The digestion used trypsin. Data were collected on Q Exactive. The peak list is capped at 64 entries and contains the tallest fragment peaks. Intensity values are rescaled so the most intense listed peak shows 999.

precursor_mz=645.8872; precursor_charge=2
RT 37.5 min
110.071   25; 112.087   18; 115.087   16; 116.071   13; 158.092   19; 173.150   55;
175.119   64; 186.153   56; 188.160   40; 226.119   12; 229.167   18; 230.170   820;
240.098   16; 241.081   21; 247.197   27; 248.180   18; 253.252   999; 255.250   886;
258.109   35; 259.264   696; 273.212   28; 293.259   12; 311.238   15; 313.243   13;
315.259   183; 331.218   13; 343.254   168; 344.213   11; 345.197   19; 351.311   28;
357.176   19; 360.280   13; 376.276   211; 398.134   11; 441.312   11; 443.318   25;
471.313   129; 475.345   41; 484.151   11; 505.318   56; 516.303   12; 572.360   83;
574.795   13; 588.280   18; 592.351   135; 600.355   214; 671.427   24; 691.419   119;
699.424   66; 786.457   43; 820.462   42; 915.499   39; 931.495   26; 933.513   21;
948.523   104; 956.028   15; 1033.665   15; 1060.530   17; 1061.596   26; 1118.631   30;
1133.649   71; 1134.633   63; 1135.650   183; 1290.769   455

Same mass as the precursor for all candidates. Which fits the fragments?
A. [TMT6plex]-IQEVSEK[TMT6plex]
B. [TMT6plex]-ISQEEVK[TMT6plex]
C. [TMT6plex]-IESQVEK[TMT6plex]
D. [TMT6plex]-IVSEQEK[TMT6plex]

Option A, [TMT6plex]-IQEVSEK[TMT6plex]. Compare the matched b and y ions: 12 for A, 5 for B, 6 for C and 6 for D.

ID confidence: 99%
Matched peaks:
* 376.276 = y1
* 505.318 = y2
* 592.351 = y3
* 691.419 = y4
* 820.462 = y5
* 948.523 = y6
* 343.254 = b1
* 471.313 = b2
* 600.355 = b3
* 699.424 = b4
* 786.457 = b5
* 915.499 = b6
* 931.495 = y6-NH3
* 315.259 = a1
* 443.318 = a2
* 572.360 = a3
* 671.427 = a4
* 1290.769 = parent
* 357.176 = internal QEV
* 230.170 = cleaved tag